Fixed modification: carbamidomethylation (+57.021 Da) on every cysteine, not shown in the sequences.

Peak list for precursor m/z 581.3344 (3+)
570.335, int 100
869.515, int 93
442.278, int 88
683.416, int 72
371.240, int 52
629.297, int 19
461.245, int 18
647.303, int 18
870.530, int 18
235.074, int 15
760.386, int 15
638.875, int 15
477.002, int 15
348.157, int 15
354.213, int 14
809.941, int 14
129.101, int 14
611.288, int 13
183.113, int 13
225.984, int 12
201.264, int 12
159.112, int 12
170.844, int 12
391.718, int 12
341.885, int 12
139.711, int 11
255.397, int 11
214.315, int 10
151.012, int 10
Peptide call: EGLLSM(+15.99)LLSVLQAPVR
P(correct): 90%
Molecular formula: C77H136N20O23S
Calculated monoisotopic mass: 1740.9808 Da
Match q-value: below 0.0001
Protein match: Large ribosomal subunit protein uL10 (rplJ, P42923)
Observed mass: 1740.981 Da
Order taken from the database: E1-M6, S9-V10, P14-R16
Marked peaks:
int(SM(+15.99)) 235.074
int(LSM(+15.99)) 348.157
y3-NH3 354.213
y3 371.240
y4 442.278
y5 570.335
b6-H2O 629.297
b6 647.303
y6 683.416
b7 760.386
y8 869.515

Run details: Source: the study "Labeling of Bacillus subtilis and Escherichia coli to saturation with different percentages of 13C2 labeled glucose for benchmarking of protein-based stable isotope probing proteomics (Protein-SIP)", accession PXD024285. Organisms in this study: Escherichia coli and Bacillus subtilis subsp. subtilis 6051-HGW. Sample conditions: strain: ATCC 6051; material: cells; medium: Bacillus minimal medium with glucose; treatment: glucose-2-13C labeling; dose: 0% 13C2 glucose (natural abundance). The enzyme used for digestion was trypsin. Acquisition details: instrument Q Exactive Plus, fragmentation HCD.